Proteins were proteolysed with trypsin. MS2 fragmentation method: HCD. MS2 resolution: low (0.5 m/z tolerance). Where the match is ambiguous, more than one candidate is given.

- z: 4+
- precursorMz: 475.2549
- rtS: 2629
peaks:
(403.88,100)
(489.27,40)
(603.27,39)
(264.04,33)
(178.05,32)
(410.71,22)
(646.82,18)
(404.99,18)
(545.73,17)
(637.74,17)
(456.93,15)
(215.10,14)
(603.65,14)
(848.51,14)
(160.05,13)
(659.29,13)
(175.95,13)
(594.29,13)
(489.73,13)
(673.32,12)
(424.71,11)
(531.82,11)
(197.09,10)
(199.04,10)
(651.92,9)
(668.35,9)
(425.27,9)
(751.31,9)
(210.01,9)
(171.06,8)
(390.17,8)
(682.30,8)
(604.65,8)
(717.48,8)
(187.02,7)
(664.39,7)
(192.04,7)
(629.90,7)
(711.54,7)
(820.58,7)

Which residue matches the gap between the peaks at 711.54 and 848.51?
gap=136.97; residue=histidine (H); residue mass=137.06

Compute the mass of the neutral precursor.
A neutral mass of 1896.990 Da follows from (m/z − 1.00728) × 4.

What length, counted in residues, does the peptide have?
17 amino acid residues.

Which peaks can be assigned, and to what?
y12^2 = 637.74, b3^2 = 178.05, b6 = 711.54, b7 = 848.51, b7^2 = 424.71, b8^2 = 489.27, b9^2 = 545.73, b10^2 = 603.27, b11^2 = 646.82, b12^2 = 682.30, y2-NH3 = 215.10, y11^2 or b10-H2O^2 = 594.29

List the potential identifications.
LKIRISHELDSASSEVN (99%)

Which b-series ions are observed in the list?
b3, b6, b7, b8, b9, b10, b11 and b12.

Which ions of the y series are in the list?
y12.

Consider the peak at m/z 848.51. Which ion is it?
The ion observed at m/z 848.51 is b7. It represents the first 7 residues (LKIRISH), charge 1+.